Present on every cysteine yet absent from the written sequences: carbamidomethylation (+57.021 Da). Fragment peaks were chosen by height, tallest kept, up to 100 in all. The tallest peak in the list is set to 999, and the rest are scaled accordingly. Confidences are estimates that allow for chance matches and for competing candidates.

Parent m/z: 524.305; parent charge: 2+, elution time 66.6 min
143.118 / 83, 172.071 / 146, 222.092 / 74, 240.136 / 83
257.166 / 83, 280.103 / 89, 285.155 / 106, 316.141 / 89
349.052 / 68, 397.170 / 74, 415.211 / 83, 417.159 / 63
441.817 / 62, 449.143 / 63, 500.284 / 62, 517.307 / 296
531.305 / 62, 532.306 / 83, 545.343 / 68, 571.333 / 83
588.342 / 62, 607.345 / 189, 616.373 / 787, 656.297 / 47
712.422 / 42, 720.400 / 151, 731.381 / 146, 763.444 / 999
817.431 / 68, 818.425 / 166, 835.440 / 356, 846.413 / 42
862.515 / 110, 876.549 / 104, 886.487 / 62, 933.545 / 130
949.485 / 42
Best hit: GNIFVQTLR 98%
Modified residues: none | Theoretical neutral mass: 1046.5873 Da | Share of listed intensity explained: 45% | Cleavages seen: 4 of 8 | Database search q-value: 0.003 | Precursor neutral mass: 1046.595 Da
Peak identities: y4 = 517.307; y5 = 616.373; y6 = 763.444; b2 = 172.071; b3 = 285.155; y4-NH3 = 500.284

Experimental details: The sample material stems from Arabidopsis thaliana. Samples loaded on concentrator gel, in-gel trypsin digestion (Bruker Proteineer); nanoLC on BEH C18 column, 150 min gradient; TripleTOF 5600, positive ESI, information-dependent acquisition. The enzyme used for digestion was trypsin. For these measurements the instrument was TripleTOF 5600.